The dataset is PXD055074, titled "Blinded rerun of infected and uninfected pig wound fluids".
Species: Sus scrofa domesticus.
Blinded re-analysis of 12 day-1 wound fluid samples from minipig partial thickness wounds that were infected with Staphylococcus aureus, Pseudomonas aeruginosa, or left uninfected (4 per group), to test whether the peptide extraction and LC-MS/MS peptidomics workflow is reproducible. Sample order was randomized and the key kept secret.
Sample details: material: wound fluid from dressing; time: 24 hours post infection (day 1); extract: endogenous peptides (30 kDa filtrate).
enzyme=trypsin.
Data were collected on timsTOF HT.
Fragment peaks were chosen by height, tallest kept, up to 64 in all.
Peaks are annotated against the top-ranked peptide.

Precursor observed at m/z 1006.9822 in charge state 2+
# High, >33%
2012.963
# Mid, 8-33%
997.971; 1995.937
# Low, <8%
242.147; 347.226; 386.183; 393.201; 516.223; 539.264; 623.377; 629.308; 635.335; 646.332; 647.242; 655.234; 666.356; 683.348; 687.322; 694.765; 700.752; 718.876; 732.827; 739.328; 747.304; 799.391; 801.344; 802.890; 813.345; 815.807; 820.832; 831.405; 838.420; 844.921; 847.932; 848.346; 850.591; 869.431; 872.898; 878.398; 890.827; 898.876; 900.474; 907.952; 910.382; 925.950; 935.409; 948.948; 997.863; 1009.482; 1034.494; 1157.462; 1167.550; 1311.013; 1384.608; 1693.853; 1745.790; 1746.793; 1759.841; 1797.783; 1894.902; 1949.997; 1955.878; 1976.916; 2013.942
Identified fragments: [(347.226, "y3"), (386.183, "b3"), (516.223, "b4-NH3"), (623.377, "y5"), (629.308, "b5-NH3"), (646.332, "b5"), (997.971, "precursor-H2O++"), (2012.963, "precursor")]
Peptide candidates:
1. QAWFIDNEEQEYIKTV | 80%
Neutral mass: 2011.950 Da